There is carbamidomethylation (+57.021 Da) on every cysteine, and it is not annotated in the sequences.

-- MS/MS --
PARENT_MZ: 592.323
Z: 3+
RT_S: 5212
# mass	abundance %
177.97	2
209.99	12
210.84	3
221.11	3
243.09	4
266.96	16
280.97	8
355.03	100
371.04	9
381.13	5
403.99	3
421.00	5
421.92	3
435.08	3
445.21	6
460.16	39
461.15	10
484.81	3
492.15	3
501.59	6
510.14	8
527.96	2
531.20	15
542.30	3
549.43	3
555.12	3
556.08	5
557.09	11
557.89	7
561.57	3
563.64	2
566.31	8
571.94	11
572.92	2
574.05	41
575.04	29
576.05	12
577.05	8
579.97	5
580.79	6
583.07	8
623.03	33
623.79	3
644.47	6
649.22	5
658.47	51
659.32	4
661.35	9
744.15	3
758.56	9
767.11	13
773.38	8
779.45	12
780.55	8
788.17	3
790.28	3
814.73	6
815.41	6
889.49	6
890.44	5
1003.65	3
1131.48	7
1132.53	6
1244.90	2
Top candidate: [+42.0106]-M[+15.9949]SISSLLVLELAGNAAK
Estimated probability: 0.90
Modifications: acetylation on the N-terminus and oxidation on M1; Elemental formula: C77H135N19O26S; Intensity explained: 34%; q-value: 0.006; Observed mass: 1773.947 Da; Order taken from the database: M1-L7, G13-A15, A16-K17
What each peak is:
y5 460.16
y6 +A 531.20
y7 +L 644.47
y8 +E 773.38
b7 790.28
b8 +V 889.49
b8^2 445.21
b10 +LE 1131.48
b10^2 566.31
b11^2 +L 623.03
b12^2 +A 658.47
b15^2 +GNA 779.45
b10-H2O^2 557.09
y5 M+1 461.15
b10 M+1 1132.53

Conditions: The sample was digested using trypsin. Fragmentation method: CID. Fragment masses are of low resolution, good to about 0.5 m/z.